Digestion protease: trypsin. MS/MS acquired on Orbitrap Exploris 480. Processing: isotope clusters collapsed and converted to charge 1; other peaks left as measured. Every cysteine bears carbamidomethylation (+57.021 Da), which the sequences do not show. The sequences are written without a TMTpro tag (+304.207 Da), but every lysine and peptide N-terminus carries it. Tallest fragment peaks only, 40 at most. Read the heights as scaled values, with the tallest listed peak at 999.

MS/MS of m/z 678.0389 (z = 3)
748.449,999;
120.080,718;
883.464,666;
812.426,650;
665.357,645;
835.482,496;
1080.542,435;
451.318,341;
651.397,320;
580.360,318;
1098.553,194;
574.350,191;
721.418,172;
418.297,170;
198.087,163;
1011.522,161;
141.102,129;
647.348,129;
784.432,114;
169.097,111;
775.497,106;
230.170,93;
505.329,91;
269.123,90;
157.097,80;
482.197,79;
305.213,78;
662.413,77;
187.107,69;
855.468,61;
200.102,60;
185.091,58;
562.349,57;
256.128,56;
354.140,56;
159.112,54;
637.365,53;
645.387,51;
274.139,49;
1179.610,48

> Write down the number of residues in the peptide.
13 residues.

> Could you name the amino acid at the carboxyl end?
Lysine, written K.

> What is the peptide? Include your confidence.
- LSCFAQSVSPAEK - firm, 99%

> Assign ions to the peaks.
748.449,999 y4;
120.080,718 immonium F;
883.464,666 b5;
812.426,650 b4;
665.357,645 b3;
835.482,496 y5;
1080.542,435 b7-18;
451.318,341 y1;
651.397,320 y3;
580.360,318 y2;
1098.553,194 b7;
574.350,191 ?;
721.418,172 ?;
418.297,170 b1;
198.087,163 ?;
1011.522,161 b6;
141.102,129 int PA-28;
647.348,129 b3-18;
784.432,114 a4;
169.097,111 int PA;
775.497,106 ?;
230.170,93 ?;
505.329,91 b2;
269.123,90 ?;
157.097,80 int SP-28;
482.197,79 ?;
305.213,78 intact tag;
662.413,77 ?;
187.107,69 int SV;
855.468,61 a5;
200.102,60 int AQ;
185.091,58 int SP;
562.349,57 y2-18;
256.128,56 int SPA;
354.140,56 ?;
159.112,54 int SV-28;
637.365,53 a3;
645.387,51 ?;
274.139,49 int SVS;
1179.610,48 b8-18